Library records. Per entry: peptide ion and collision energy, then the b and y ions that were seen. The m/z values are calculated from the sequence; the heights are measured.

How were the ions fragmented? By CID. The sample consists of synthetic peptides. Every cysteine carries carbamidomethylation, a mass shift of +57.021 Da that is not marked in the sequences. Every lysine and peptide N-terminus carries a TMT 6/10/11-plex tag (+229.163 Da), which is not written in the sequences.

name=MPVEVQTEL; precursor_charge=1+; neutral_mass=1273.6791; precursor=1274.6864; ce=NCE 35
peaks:
361.211:0.05 b1
458.263:0.03 b2
490.251:0.01 y4
557.332:0.14 b3
686.374:0.72 b4
785.443:0.60 b5
913.501:0.63 b6
914.483:0.36 y8
1014.549:0.38 b7
1143.592:1.00 b8

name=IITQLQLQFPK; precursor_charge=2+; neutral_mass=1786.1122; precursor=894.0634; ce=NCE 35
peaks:
343.254:0.21 b1
376.276:0.22 y1
456.338:0.21 b2
473.328:1.00 y2
557.386:0.13 b3
620.397:0.38 y3
685.445:0.35 b4
748.456:0.21 y4
798.529:0.36 b5
861.540:0.31 y5
926.587:0.46 b6
989.598:0.24 y6
1039.671:0.35 b7
1102.682:0.21 y7
1167.730:0.52 b8
1230.741:0.11 y8
1314.798:0.44 b9
1331.788:0.24 y9
1444.873:0.17 y10

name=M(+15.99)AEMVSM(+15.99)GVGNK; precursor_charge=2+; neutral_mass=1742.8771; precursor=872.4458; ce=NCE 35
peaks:
376.276:0.62 y1
377.206:0.25 b1
448.243:0.12 b2
490.319:0.12 y2
547.340:1.00 y3
577.285:0.50 b3
646.409:0.25 y4
703.430:0.62 y5
708.326:0.50 b4
807.394:0.88 b5
850.465:0.88 y6
894.426:0.25 b6
937.497:0.75 y7
1036.566:0.38 y8
1041.462:0.25 b7
1167.606:0.50 y9
1197.552:0.50 b9
1296.649:0.12 y10
1367.686:0.38 y11
1368.616:0.38 b11

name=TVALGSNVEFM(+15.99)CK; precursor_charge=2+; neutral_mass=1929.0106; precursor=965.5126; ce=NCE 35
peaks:
331.218:0.24 b1
376.276:0.16 y1
430.286:0.52 b2
501.323:0.87 b3
536.306:0.29 y2
586.786:0.08 y7++
614.407:1.00 b4
658.812:0.01 y9++
671.429:0.38 b5
683.342:0.16 y3
715.354:0.03 y10++
758.461:0.27 b6
800.407:0.03 y12++
830.410:0.44 y4
872.504:0.44 b7
959.453:0.02 y5
971.572:0.25 b8
1058.521:0.16 y6
1100.615:0.55 b9
1172.564:0.17 y7
1247.683:0.31 b10
1259.596:0.26 y8
1316.618:0.91 y9
1394.719:0.12 b11
1429.702:0.42 y10
1500.739:0.47 y11
1554.749:0.11 b12
1599.807:0.18 y12

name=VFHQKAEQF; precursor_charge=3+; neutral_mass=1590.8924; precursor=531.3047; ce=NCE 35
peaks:
166.086:0.01 y1
294.145:0.03 y2
307.187:0.02 b3++
329.239:0.03 b1
371.216:0.07 b4++
476.307:1.00 b2
490.274:0.02 y6++
494.225:0.02 y4
549.845:0.12 b5++
558.804:0.01 y7++
585.363:0.15 b6++
613.366:0.09 b3
649.885:0.23 b7++
713.914:0.04 b8++
851.482:0.03 y5

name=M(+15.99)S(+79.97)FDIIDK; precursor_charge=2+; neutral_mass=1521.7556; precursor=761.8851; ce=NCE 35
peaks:
359.239:0.02 y4++
376.276:1.00 y1
377.206:0.25 b1
490.287:0.03 y6++
491.303:0.18 y2
544.204:0.08 b2
573.786:0.10 y7++
604.387:0.32 y3
691.272:0.14 b3
717.471:0.73 y4
806.299:0.23 b4
832.498:0.20 y5
919.383:0.13 b5
979.566:0.41 y6
1032.467:0.13 b6
1146.565:0.07 y7
1147.494:0.36 b7

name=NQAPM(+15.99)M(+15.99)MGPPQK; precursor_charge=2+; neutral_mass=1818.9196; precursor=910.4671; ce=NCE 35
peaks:
344.213:0.16 b1
376.276:0.20 y1
472.272:0.51 b2
504.334:0.02 y2
517.272:0.01 y7++
543.309:1.00 b3
601.387:0.12 y3
639.316:0.10 y9++
640.362:0.03 b4
674.835:0.02 y10++
698.440:0.52 y4
755.461:0.50 y5
787.397:0.10 b5
886.502:0.02 y6
934.432:0.01 b6
1033.537:0.11 y7
1065.473:0.26 b7
1122.494:0.22 b8
1180.573:0.02 y8
1219.547:0.02 b9
1277.625:0.70 y9
1348.662:0.18 y10
1444.658:0.10 b11
1476.721:0.04 y11

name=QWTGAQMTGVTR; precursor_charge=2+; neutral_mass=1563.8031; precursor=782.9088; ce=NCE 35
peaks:
276.167:0.01 y2
358.229:0.63 b1
375.235:0.02 y3
432.257:0.08 y4
460.735:0.01 y9++
533.304:0.10 y5
544.308:0.45 b2
604.298:0.01 y11++
645.356:0.28 b3
664.345:0.14 y6
702.377:0.21 b4
773.414:0.45 b5
792.403:0.09 y7
863.440:0.14 y8
901.473:0.39 b6
920.462:0.57 y9
1021.510:0.80 y10
1032.513:0.23 b7
1133.561:0.16 b8
1190.583:0.24 b9
1207.589:1.00 y11
1289.651:0.17 b10
1390.699:0.17 b11

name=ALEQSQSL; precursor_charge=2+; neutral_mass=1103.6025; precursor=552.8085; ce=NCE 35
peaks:
219.134:0.18 y2
301.207:0.02 b1
347.193:0.02 y3
414.291:0.02 b2
434.225:0.11 y4
543.334:1.00 b3
562.283:0.02 y5
671.393:0.12 b4
691.326:0.02 y6
758.425:0.07 b5
804.410:0.01 y7
886.483:0.40 b6
973.515:0.02 b7

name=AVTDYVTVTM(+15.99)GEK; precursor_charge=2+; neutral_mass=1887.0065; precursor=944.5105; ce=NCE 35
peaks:
301.207:0.11 b1
376.276:0.31 y1
400.276:0.06 b2
455.249:0.02 y6++
501.323:0.05 b3
505.318:0.10 y2
505.773:0.02 y7++
562.340:0.11 y3
616.350:1.00 b4
709.375:0.05 y4
779.414:0.26 b5
810.423:0.33 y5
878.482:0.43 b6
909.491:0.22 y6
979.530:0.19 b7
1010.539:0.20 y7
1078.598:0.11 b8
1109.607:0.13 y8
1179.646:0.16 b9
1272.671:0.60 y9
1326.681:0.07 b10
1387.698:0.05 y10
1488.745:0.05 y11
1512.745:0.10 b12
1587.814:0.06 y12

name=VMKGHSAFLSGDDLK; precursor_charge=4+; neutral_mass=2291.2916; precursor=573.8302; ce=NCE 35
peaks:
245.184:0.03 y2++
329.239:0.02 b1
337.877:0.02 b5+++
366.888:0.06 b6+++
376.276:1.00 y1
388.721:0.02 y5++
390.567:0.14 b7+++
432.237:0.10 y6++
437.783:0.03 b4++
439.590:0.79 b8+++
460.279:0.02 b2
473.587:0.03 y11+++
477.285:0.67 b9+++
488.779:0.08 y7++
489.360:0.46 y2
492.595:0.03 y12+++
506.312:0.17 b5++
525.302:0.27 b11+++
549.828:0.10 b6++
562.313:0.14 y8++
563.645:0.57 b12+++
585.347:0.17 b7++
597.832:0.03 y9++
601.987:0.51 b13+++
604.387:0.22 y3
611.681:0.03 y13+++
639.682:0.40 b14+++
658.881:0.36 b8++
715.423:0.46 b9++
719.414:0.17 y4
738.388:0.02 y12++
758.939:0.22 b10++
776.435:0.24 y5
787.450:0.08 b11++
844.963:0.05 b12++
863.467:0.25 y6
902.477:0.19 b13++
976.551:0.03 y7

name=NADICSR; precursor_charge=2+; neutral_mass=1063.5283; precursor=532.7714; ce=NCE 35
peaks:
175.119:0.32 y1
262.151:0.22 y2
344.213:0.82 b1
361.169:0.06 y6++
415.250:1.00 b2
422.182:0.20 y3
530.277:0.02 b3
535.266:0.08 y4
643.361:0.90 b4
650.293:0.26 y5
721.330:0.42 y6
803.392:0.68 b5
890.424:0.50 b6

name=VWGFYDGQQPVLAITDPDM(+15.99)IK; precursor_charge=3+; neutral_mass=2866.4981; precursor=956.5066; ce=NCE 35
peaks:
329.239:0.05 b1
376.276:0.24 y1
424.741:0.19 y5++
482.255:0.05 y6++
489.360:0.08 y2
515.318:0.04 b2
532.778:0.08 y7++
572.339:0.06 b3
589.320:0.11 y8++
624.839:0.04 y9++
636.395:0.06 y3
681.381:0.10 y10++
719.408:0.10 b4
730.915:0.01 y11++
751.422:0.06 y4
779.442:0.24 y12++
843.471:0.11 y13++
848.475:1.00 y5
882.471:0.14 b5
907.500:0.08 y14++
936.011:0.28 y15++
963.502:0.34 y6
993.524:0.03 y16++
997.498:0.11 b6
1054.520:0.04 b7
1064.550:0.89 y7
1075.056:0.01 y17++
1148.590:0.03 y18++
1177.101:0.03 y19++
1177.634:0.30 y8
1182.578:0.21 b8
1248.671:0.21 y9
1270.141:0.03 y20++
1310.637:0.74 b9
1361.755:0.06 y10
1407.689:0.01 b10
1506.758:0.14 b11
1557.876:0.04 y12
1619.842:0.10 b12
1690.879:0.08 b13
1803.963:0.05 b14
1905.011:0.03 b15

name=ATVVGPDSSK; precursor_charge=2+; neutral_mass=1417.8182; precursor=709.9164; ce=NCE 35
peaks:
301.207:0.15 b1
376.276:0.23 y1
381.713:0.04 y5++
402.255:0.28 b2
459.758:0.05 y7++
463.308:0.11 y2
501.323:0.52 b3
509.293:0.02 y8++
550.340:1.00 y3
559.816:0.02 y9++
600.392:0.75 b4
657.413:0.89 b5
665.367:0.09 y4
754.466:0.03 b6
762.419:0.34 y5
819.441:0.98 y6
869.493:0.57 b7
918.509:0.59 y7
956.525:0.12 b8
1017.578:0.20 y8
1043.557:0.06 b9
1118.625:0.17 y9